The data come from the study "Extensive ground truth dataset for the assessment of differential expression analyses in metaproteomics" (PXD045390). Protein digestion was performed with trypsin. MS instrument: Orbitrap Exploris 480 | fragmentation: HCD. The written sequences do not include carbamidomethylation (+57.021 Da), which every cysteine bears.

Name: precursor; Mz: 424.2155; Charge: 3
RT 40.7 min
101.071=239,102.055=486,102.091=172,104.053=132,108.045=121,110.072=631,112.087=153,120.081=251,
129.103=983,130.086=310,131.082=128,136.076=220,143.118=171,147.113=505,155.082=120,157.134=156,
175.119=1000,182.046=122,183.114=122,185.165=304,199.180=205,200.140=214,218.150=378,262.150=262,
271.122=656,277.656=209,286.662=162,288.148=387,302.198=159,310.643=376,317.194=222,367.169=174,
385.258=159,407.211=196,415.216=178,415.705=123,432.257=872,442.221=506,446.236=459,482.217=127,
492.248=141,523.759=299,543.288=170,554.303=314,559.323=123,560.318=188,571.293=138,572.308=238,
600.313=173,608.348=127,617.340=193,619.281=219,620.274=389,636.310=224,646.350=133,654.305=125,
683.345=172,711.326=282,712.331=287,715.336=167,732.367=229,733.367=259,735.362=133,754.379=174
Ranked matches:
1) MRPGPN[Deamidated]GQGLSR	99%
Precursor mass error: -0.1 ppm
Intensity explained: 35%
Backbone bonds with an ion: 8 of 11
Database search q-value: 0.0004
Neutral mass: 1269.625 Da
Fragment annotation: 175.119 (y1) | 262.150 (y2) | 432.257 (y4) | 560.318 (y5) | 617.340 (y6) | 732.367 (y7) | 415.216 (y8^2+) | 492.248 (y10^2+) | 288.148 (b2) | 442.221 (b4) | 654.305 (b6) | 711.326 (b7) | 543.288 (y5-NH3) | 600.313 (y6-NH3) | 715.336 (y7-NH3) | 271.122 (b2-NH3) | 101.071 (imm Q) | 104.053 (imm M) | 112.087 (imm R-NH3)